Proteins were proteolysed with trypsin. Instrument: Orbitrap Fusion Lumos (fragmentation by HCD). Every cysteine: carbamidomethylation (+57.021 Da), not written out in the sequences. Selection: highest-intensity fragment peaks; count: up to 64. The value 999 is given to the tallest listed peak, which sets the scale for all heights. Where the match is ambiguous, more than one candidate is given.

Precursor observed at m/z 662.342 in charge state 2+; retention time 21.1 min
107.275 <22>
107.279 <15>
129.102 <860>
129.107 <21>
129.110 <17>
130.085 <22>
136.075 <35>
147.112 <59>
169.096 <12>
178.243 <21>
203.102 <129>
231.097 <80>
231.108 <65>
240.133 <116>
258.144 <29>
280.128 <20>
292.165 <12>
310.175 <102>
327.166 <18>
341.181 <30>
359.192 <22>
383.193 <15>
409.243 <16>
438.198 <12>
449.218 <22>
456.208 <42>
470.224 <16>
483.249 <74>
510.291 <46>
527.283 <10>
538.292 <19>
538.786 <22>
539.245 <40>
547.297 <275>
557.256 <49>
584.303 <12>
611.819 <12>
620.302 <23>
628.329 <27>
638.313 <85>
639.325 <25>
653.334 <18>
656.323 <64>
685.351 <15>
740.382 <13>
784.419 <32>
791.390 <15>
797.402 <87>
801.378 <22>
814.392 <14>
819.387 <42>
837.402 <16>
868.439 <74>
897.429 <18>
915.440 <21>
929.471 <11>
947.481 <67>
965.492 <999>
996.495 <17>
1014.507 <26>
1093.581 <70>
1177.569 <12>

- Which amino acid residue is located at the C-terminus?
  Lysine, written K.

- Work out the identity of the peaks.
  965.492: y9
129.102: y1-H2O
547.297: y10 2+
203.102: a2
240.133: int(EK-H2O)
310.175: y2
797.402: y7
231.097: b2
483.249: y9 2+
868.439: y8
1093.581: y10
947.481: y9-H2O
147.112: y1
557.256: int(PAGTET)
510.291: y4
456.208: int(PAGTE)
136.075: Imm-Y
341.181: b3-H2O
258.144: int(EK)
1014.507: b10
538.786: y10-NH3 2+
130.085: y1-NH3
359.192: b3
449.218: b9-H2O 2+
915.440: b9
538.292: y10-H2O 2+
897.429: b9-H2O
327.166: int(PAGT)
653.334: p-H2O 2+
996.495: b10-H2O
409.243: y3
685.351: b7
814.392: b8
740.382: y6
584.303: b6
611.819: y11 2+
1177.569: b11
169.096: int(PA)
292.165: y2-H2O
527.283: b5

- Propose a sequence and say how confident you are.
  TEKPAGTETVYK [99%]

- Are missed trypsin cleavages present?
  No site was missed.

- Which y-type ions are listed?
  y1, y2, y3, y4, y6, y7, y8, y9, y10 and y11.